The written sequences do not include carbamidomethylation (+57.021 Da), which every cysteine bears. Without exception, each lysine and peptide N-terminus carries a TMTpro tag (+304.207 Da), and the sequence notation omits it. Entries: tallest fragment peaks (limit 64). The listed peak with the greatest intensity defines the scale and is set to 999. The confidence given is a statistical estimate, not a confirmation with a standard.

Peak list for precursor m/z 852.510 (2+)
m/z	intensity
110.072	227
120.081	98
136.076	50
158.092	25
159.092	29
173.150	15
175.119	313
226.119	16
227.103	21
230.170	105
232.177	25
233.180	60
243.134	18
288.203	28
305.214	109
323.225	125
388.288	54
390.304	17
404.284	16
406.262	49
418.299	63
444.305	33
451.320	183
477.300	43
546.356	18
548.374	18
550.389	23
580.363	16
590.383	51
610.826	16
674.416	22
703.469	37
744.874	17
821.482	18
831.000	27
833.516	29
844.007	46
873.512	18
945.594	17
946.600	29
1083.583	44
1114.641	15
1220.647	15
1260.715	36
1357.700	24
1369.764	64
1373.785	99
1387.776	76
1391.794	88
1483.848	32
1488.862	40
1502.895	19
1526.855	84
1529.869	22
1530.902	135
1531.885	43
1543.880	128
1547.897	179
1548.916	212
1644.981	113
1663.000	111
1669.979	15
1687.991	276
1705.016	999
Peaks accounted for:
175.119,y1
444.305,y3
1114.641,y8
406.262,b1
477.300,b2
590.383,b3
703.469,b4
945.594,b6
1260.715,b8
158.092,y1-17
159.092,W immonium
305.214,tag ion
Top candidate: TALLELWELRR 99%
Modified residues: only the fixed ones
Chemical formula: C72[13C]7H131N19[15N]2O20
Monoisotopic mass: 1703.0055 Da
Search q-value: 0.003
From protein: Spectrin alpha chain, non-erythrocytic 1 (SPTAN1, A0A9F2WB58)
Organism: Python bivittatus
Precursor neutral mass: 1703.005 Da

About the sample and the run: The sample analysed here came from Python bivittatus. Experimental condition: material: heart ventricle tissue; mixed: pooled feeding timepoints (TMT multiplex). The digest was prepared with trypsin. Instrument of acquisition: Q Exactive HF-X. Fragment peaks have been charge-reduced to 1+ wherever their charge could be determined.